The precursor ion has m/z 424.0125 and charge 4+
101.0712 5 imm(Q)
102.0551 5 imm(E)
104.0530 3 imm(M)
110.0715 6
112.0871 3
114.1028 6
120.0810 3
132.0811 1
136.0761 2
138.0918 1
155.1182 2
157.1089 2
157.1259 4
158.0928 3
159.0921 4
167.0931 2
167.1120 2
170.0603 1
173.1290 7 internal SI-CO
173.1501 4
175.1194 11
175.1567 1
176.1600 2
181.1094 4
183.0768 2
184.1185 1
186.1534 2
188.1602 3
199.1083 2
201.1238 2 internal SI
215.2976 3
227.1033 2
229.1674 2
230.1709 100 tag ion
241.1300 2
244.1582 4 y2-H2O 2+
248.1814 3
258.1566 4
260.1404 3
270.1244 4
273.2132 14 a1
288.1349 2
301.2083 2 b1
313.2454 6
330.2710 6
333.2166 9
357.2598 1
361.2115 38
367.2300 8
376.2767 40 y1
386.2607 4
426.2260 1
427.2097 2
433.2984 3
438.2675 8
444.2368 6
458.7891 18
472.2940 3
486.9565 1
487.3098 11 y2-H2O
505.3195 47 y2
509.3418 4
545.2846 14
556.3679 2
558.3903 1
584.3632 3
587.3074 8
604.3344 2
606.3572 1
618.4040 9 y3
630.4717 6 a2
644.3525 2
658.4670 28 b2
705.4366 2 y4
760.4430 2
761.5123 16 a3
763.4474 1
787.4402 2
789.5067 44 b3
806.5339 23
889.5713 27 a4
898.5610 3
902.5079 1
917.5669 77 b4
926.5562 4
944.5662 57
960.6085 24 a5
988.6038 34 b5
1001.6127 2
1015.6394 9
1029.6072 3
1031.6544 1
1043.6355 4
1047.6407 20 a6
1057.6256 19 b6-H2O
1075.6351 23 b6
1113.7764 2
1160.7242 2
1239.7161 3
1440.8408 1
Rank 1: [TMT6plex]-AK[TMT6plex]MQASIEK[TMT6plex]
Confidence: 99%
PTMs: a TMT 6/10/11-plex tag on the N-terminus, a TMT 6/10/11-plex tag on K2 and a TMT 6/10/11-plex tag on K9
Monoisotopic mass: 1692.0213 Da
Matched intensity: 61%
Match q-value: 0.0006
Protein match: Nucleophosmin (NPM1, P06748)
Order not shown by the fragments: none

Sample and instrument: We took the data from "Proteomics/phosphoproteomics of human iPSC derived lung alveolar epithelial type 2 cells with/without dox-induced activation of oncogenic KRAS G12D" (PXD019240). Derived from Homo sapiens. The sample: strain: iPSC line with NKX2-1 GFP and SFTPC tdTomato reporters; material: iPSC-derived alveolar epithelial type 2 cells; genotype: doxycycline-inducible KRAS G12D in AAVS1; extract: whole proteome; tmt mix: doxycycline vs vehicle. Protein digestion was performed with trypsin. These spectra were measured on Q Exactive HF-X. Charge deconvolution was applied to those fragments whose charge was readable.